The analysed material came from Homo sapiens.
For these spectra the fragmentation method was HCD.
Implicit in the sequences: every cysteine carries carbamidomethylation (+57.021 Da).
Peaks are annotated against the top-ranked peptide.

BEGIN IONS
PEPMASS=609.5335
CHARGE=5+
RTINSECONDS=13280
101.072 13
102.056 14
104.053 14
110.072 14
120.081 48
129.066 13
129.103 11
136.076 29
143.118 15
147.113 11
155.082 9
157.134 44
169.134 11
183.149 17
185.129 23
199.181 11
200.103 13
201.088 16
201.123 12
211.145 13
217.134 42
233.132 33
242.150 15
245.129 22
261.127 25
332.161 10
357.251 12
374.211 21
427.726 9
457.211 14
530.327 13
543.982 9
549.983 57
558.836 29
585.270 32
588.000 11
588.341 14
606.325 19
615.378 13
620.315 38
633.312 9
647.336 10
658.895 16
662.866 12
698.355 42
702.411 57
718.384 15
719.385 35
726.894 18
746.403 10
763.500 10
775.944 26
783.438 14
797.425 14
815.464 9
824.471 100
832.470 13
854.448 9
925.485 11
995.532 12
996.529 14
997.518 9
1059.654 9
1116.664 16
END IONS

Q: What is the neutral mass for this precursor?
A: That works out to 3042.631 Da: (m/z − 1.00728) × 5.

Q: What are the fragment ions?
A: 147.113: y1+ +K, 357.251: y3+ +PL, 763.500: y6+ +HLR, 1059.654: y9+ +PQA, 530.327: y9++, 1116.664: y10+ +G, 558.836: y10++, 615.378: y11++ +L, 658.895: y12++ +S, 702.411: y13++ +S, 775.944: y14++ +F, 824.471: y15++ +P, 549.983: y15+++, 211.145: b2+ +PI, 457.211: b4+ +MD, 585.270: b5+ +Q, 698.355: b6+ +L, 797.425: b7+ +V, 854.448: b8+ +G, 925.485: b9+ +A, 996.529: b10+ +A, 129.103: y1-H2O+, 815.464: y15-H2O++, 183.149: a2+, 129.066: internal GA, 155.082: internal GP, 200.103: internal QA, 201.088: internal AE, 201.123: internal SL, 217.134: internal PF-CO, 242.150: internal QL, 245.129: internal PF, 332.161: internal PFS, 101.072: imm Q, 102.056: imm E, 104.053: imm M, 110.072: imm H, 120.081: imm F

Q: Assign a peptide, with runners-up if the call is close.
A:
#1 PIMDQLVGAAETGIPFSSLGPQAHLRPLK - 0.99

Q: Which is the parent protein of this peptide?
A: T-box transcription factor TBX3 (TBX3, O15119), residues 63 to 91.

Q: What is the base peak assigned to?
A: What appears at m/z 824.471 is y15++, namely the last 15 residues (PFSSLGPQAHLRPLK), charge 2+.

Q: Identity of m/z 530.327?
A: At m/z 530.327 the ion is y9++, which denotes the last 9 residues (PQAHLRPLK), charge 2+.